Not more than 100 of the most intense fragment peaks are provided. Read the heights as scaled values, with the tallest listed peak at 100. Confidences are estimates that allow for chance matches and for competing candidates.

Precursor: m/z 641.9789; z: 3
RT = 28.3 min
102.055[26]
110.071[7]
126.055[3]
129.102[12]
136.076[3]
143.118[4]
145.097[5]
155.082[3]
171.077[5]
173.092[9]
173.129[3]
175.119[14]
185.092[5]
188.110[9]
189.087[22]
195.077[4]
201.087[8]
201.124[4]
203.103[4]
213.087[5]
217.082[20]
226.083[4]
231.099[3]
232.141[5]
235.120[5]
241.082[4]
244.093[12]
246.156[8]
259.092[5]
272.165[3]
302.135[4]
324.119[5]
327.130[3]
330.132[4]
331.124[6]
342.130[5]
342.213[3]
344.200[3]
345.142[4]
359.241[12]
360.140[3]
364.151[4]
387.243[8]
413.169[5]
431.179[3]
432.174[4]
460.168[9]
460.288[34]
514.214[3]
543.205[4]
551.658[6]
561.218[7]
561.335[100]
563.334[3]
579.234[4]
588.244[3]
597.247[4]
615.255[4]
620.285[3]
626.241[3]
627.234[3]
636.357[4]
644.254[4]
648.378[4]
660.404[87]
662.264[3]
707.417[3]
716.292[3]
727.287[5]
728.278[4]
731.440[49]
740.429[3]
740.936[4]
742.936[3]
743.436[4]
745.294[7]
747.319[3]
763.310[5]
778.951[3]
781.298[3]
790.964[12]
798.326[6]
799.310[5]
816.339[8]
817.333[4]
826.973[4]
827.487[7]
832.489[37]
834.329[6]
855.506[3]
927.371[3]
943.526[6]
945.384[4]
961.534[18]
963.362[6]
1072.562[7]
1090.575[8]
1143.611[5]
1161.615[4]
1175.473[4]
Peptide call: SENETTTAEETAVTTLAR
Reliability: 99%
Other contenders: none
Formula: C77H130N22O35; Calculated mass: 1922.9069 Da; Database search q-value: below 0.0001; Source protein: DNA-directed RNA polymerase subunit alpha (rpoA, B2UL53); Measured neutral mass: 1922.915 Da
Ion assignments:
y1+ 175.119
y2+ 246.156
y3+ 359.241
y4+ 460.288
y5+ 561.335
y6+ 660.404
y7+ 731.440
y8+ 832.489
y9+ 961.534
y10+ 1090.575
y11+ 1161.615
b2+ 217.082
b3+ 331.124
b4+ 460.168
b5+ 561.218
b6+ 662.264
b7+ 763.310
y3-NH3+ 342.213
y5-H2O++ 272.165
y9-H2O+ 943.526
y10-H2O+ 1072.562
y11-H2O+ 1143.611
b5-H2O+ 543.205
b6-H2O+ 644.254
b7-H2O+ 745.294
b8-H2O+ 816.339
b9-H2O+ 945.384
b11-H2O+ 1175.473
a2+ 189.087
a4+ 432.174
internal TA-CO 145.097
internal TA-H2O 155.082
internal TA 173.092
internal VT-CO 173.129
internal TT-H2O 185.092
internal AE 201.087
internal VT 201.124
internal TT 203.103
internal ET-H2O 213.087
internal EN-H2O 226.083
internal ET 231.099
internal EE-H2O 241.082
internal EN 244.093
internal EE 259.092
internal TAE 302.135
internal NET-H2O 327.130
internal AEE 330.132
internal EET-H2O 342.130
internal NET 345.142
internal EET 360.140
internal TAEE 431.179
immonium E 102.055

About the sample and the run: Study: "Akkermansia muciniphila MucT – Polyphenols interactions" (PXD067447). The analysed material came from Akkermansia muciniphila ATCC BAA-835. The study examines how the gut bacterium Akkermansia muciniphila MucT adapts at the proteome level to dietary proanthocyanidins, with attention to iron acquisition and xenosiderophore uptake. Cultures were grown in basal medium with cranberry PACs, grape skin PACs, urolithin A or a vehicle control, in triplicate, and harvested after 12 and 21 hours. Recorded for this sample: strain: MucT (ATCC BAA-835); material: cells; medium: basal medium; treatment: vehicle control; time: 21 h. Protein digestion was performed with trypsin. Mass spectrometer: Orbitrap Exploris 480. Fragmentation method: HCD.